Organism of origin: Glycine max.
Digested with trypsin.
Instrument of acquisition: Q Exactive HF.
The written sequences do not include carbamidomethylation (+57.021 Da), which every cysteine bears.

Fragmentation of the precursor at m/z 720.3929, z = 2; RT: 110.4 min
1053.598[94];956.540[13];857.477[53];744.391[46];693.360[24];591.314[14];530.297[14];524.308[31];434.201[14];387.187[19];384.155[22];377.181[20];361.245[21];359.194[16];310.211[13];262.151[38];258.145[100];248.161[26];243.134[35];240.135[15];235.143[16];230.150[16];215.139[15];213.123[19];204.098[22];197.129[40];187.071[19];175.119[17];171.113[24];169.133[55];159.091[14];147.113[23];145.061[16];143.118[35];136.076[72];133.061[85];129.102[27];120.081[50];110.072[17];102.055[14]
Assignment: SGLEPVLGYYLTK
Confidence in the match: 99%
Modifications: none
Molecular formula: C68H106N14O20
Calculated monoisotopic mass: 1438.7708 Da
Error: +0.3 ppm
Share of listed intensity explained: 72%
Bond coverage: 10 of 12
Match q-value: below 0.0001
Stretches of unproven order: S1-G2, G8-Y9
Annotation: 102.055 -> imm. E, 129.102 -> y1-H2O, 136.076 -> imm. Y, 143.118 -> internal-GL-CO, 145.061 -> b2, 147.113 -> y1, 169.133 -> internal-PV-CO, 171.113 -> internal-GL, 197.129 -> internal-PV, 215.139 -> internal-LT, 230.150 -> a3, 240.135 -> b3-H2O, 243.134 -> internal-LE, 248.161 -> y2, 258.145 -> b3, 310.211 -> internal-PVL, 359.194 -> a4, 361.245 -> y3, 384.155 -> internal-GYY, 387.187 -> b4, 524.308 -> y4, 530.297 -> internal-PVLGY, 693.360 -> internal-PVLGYY, 744.391 -> y6, 857.477 -> y7, 956.540 -> y8, 1053.598 -> y9